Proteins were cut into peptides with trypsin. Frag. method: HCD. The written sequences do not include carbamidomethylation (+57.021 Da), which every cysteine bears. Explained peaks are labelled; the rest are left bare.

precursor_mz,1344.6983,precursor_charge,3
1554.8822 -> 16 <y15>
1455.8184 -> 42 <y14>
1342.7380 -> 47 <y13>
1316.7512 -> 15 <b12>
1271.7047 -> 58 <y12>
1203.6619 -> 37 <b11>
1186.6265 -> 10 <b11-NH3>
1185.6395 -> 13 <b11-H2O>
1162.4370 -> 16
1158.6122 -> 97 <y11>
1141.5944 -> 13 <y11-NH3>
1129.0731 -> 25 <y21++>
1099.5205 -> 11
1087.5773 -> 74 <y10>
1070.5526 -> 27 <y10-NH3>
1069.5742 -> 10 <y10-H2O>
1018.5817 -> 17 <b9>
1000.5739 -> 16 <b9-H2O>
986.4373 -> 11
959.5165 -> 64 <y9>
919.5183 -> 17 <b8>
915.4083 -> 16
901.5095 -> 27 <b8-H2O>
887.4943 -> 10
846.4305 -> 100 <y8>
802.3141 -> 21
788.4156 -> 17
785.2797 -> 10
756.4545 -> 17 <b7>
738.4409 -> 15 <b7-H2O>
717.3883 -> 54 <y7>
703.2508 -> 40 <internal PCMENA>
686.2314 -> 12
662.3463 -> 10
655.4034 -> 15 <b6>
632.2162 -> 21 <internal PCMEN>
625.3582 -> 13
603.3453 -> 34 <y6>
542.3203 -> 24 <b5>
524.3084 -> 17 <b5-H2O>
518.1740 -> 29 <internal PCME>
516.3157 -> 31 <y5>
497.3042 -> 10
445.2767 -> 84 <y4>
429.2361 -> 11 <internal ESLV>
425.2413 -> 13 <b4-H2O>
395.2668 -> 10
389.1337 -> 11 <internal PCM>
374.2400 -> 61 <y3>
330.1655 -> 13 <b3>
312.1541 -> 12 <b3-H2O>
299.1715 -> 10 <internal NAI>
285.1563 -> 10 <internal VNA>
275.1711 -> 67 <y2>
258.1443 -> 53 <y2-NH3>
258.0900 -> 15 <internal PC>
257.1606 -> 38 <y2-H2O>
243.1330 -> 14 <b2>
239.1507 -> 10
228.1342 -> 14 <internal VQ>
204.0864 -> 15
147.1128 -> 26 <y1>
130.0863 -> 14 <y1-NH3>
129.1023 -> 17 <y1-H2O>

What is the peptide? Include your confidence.
1) LESLVLTYVNAISSGDLPCMENAVLALAQIENSAAVQK | 0.99

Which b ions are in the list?
b2, b3, b5, b6, b7, b8, b9, b11 and b12.

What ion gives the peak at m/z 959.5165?
That peak, m/z 959.5165, is y9: the last 9 residues (IENSAAVQK), charge 1+.